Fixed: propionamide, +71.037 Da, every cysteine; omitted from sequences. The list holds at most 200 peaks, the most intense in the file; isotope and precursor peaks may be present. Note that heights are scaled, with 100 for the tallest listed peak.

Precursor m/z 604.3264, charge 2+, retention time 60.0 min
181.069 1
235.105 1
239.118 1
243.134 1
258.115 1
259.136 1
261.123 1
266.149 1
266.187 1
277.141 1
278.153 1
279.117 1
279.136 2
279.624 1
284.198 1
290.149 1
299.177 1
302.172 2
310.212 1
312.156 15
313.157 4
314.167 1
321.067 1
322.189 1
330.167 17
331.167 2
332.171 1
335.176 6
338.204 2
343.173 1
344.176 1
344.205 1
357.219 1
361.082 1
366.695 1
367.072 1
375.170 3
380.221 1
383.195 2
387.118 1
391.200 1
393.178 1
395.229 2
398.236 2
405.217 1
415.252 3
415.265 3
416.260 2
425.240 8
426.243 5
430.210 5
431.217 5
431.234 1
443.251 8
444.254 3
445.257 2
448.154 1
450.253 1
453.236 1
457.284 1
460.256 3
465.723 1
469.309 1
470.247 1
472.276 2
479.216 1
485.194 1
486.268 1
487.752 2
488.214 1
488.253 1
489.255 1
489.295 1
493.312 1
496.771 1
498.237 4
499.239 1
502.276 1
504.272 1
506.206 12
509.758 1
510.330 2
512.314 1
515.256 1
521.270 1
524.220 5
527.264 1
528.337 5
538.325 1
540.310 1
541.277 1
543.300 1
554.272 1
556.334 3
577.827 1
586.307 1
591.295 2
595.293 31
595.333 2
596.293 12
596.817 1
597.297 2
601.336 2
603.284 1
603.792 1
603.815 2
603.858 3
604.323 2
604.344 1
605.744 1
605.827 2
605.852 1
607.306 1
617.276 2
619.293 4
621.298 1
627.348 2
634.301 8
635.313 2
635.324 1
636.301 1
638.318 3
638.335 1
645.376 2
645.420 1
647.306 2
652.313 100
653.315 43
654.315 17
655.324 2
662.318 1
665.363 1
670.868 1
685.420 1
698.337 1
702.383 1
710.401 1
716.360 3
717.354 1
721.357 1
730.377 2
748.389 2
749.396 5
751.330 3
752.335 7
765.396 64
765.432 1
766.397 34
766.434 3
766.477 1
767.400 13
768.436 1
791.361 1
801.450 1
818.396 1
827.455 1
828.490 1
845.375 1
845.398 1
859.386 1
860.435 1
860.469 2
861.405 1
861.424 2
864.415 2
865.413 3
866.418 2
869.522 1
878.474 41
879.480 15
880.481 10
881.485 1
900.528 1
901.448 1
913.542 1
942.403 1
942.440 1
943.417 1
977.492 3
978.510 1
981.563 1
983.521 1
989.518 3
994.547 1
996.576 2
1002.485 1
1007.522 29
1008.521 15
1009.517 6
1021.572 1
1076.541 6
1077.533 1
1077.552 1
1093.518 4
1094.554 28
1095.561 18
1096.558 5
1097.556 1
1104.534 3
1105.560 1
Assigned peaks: 243.134 internal-EL | 261.123 y2-NH3 | 278.153 y2 | 284.198 internal-LLG | 302.172 a3 | 312.156 b3-H2O | 313.157 b3-H2O isotope | 330.167 b3 | 335.176 y3 | 415.252 a4 | 425.240 b4-H2O | 431.234 y8-NH3++ | 443.251 b4 | 444.254 b4 isotope | 445.257 b4 2nd isotope | 498.237 y4 | 499.239 y4 isotope | 528.337 a5 | 538.325 b5-H2O | 556.334 b5 | 595.293 y5 | 596.293 y5 isotope | 597.297 y5 2nd isotope | 604.323 precursor++ | 652.313 y6 | 653.315 y6 isotope | 654.315 y6 2nd isotope | 655.324 y6 3rd isotope | 710.401 b7 | 765.396 y7 | 766.397 y7 isotope | 767.400 y7 2nd isotope | 878.474 y8 | 879.480 y8 isotope | 880.481 y8 2nd isotope | 881.485 y8 3rd isotope | 989.518 y9-H2O | 1007.522 y9 | 1008.521 y9 isotope | 1009.517 y9 2nd isotope | 1076.541 y10-H2O | 1077.552 y10-H2O isotope | 1094.554 y10 | 1095.561 y10 isotope | 1096.558 y10 2nd isotope | 1097.556 y10 3rd isotope
Possible peptides:
1. LSELLGPYGMK | near certain, 99%
Precursor error: +5.3 ppm
Explained intensity: 69%
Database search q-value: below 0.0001
Organism: Homo sapiens
Cleavage: one end was not made by the enzyme
Residues whose order the peaks leave open: M10-K11

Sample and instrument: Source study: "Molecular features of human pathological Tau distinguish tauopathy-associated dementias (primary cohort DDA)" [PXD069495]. The sample material stems from Homo sapiens. Conditions of this sample: material: cerebral cortex; clinical group: chronic traumatic encephalopathy; extract: sarkosyl-insoluble fraction. Proteins were digested with trypsin. MS used: timsTOF Pro.